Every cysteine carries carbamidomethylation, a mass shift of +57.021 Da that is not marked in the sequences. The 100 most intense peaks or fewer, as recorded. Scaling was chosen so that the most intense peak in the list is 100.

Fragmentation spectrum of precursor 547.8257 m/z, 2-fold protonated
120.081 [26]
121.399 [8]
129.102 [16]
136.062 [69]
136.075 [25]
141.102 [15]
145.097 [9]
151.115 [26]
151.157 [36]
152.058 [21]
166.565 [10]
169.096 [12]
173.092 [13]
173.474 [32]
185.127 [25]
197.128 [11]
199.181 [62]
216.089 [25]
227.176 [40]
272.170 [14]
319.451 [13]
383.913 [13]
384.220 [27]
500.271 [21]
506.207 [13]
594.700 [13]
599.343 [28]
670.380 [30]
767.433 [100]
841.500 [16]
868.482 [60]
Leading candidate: LITPAVVSER(+10) (confident)
Modified residues: a heavy SILAC label on R10
Molecular formula: C42[13C]6H85N9[15N]4O15
Calculated mass: 1093.6371 Da
Bond coverage: 6 of 9
Source protein: Small ribosomal subunit protein eS25 (RPS25, P62851)
Protein positions: 67-76
Species: Homo sapiens
Observed mass: 1093.637 Da
Stretches of unproven order: V7-E9
Assignments: 767.433 y7, 199.181 a2, 868.482 y8, 227.176 b2, 670.380 y6, 599.343 y5, 384.220 y7 2+, 185.127 y1, 500.271 y4, 141.102 int. PA-CO, 169.096 int. PA

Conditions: Species sampled: Homo sapiens. The instrument in this experiment was Orbitrap Fusion.